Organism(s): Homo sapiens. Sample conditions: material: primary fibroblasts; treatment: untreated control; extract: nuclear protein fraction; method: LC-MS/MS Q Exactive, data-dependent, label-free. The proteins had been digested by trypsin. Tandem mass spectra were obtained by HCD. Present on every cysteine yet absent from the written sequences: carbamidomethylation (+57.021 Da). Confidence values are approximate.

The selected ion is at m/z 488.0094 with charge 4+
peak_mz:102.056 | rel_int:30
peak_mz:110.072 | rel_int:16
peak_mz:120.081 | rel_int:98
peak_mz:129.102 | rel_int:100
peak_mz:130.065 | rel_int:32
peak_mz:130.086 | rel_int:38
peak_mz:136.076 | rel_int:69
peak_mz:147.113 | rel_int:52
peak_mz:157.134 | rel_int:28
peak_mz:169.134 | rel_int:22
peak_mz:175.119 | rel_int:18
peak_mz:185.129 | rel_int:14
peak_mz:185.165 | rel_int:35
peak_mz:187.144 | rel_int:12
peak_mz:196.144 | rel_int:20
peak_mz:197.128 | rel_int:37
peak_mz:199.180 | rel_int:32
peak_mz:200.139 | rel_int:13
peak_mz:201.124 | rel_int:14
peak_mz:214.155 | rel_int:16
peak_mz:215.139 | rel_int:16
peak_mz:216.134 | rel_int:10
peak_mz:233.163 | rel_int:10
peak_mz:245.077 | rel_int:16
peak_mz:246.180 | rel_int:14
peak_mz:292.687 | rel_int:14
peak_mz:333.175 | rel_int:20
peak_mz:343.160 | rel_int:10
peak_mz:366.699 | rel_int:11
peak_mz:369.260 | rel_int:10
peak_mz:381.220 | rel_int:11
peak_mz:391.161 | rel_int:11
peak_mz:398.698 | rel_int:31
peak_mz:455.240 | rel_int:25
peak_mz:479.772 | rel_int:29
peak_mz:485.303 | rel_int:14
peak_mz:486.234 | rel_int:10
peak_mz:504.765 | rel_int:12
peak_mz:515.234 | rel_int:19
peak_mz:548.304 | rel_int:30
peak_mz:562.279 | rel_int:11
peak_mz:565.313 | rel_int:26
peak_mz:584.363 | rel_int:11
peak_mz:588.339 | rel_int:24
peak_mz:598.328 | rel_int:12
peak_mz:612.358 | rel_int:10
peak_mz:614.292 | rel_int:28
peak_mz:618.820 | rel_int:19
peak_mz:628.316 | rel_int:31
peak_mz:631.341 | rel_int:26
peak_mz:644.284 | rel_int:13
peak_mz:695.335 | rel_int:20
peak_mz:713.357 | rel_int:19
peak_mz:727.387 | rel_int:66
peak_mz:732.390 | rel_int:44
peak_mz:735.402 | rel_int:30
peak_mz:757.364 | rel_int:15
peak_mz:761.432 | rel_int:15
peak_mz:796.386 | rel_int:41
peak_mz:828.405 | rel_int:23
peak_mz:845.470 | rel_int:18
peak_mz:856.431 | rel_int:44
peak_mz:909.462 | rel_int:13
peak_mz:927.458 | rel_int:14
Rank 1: VIRGWDEALLTM[Oxidation]SKGEK
Posterior probability: 99%
Theoretical neutral mass: 1948.0088 Da
Precursor mass error: -0.2 ppm
Protein match: Peptidyl-prolyl cis-trans isomerase FKBP3 (FKBP3, Q00688)
Residues: 171-187
Fragment matches:
mz,ion
147.11,y1
333.18,y3
548.30,y5
695.34,y6
796.39,y7
398.70,y7 2+
909.46,y8
455.24,y8 2+
369.26,b3
612.36,b5
727.39,b6
856.43,b7
927.46,b8
129.10,y1-H2O
130.09,y1-NH3
631.34,y6-CH4SO
732.39,y7-CH4SO
366.70,y7-CH4SO 2+
845.47,y8-CH4SO
185.17,a2
584.36,a5
515.23,int(RGWD)
102.06,imm. E